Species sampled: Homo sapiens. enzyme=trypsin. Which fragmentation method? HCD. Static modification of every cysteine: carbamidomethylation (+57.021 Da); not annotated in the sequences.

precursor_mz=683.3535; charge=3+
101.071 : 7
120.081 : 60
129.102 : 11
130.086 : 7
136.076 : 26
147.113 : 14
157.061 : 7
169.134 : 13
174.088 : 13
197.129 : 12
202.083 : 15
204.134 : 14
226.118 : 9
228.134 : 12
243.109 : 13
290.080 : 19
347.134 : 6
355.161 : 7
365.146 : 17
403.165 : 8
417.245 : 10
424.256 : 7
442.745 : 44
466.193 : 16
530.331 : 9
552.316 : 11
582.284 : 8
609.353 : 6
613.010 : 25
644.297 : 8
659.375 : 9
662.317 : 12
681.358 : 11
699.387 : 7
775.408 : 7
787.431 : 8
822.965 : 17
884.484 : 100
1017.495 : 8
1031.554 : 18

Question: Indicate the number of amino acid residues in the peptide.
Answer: 18 residues long.

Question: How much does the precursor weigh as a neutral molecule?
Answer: 2047.039 Da, calculated as (m/z − 1.00728) × 3.

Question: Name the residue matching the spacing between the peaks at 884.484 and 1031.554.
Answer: The spacing of 147.070 matches phenylalanine (F), whose residue mass is 147.068.

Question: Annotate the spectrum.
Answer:
* 884.484 = y8+
* 120.081 = F immonium
* 442.745 = y8++
* 136.076 = Y immonium
* 1031.554 = y9+
* 365.146 = b3+
* 466.193 = b4+
* 202.083 = b2+
* 204.134 = y2+
* 147.113 = y1+
* 243.109 = NQ internal
* 174.088 = a2+
* 169.134 = PV-CO internal
* 228.134 = LN internal
* 197.129 = PV internal
* 662.317 = b6+
* 552.316 = PVLNQ internal
* 681.358 = PQELNV internal
* 129.102 = y1-H2O+
* 417.245 = y4+
* 226.118 = PQ internal
* 659.375 = y6+
* 530.331 = y5+
* 1017.495 = b9+
* 787.431 = y7+
* 101.071 = Q immonium
* 355.161 = PQE internal
* 699.387 = PVLNQF internal
* 130.086 = y1-NH3+
* 424.256 = PVLN internal
* 347.134 = b3-H2O+

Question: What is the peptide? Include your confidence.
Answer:
1. NSYTPVLNQFPQELNVGK | 99%

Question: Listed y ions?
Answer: y1, y2, y4, y5, y6, y7, y8 and y9.

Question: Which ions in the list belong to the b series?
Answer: b2, b3, b4, b6 and b9.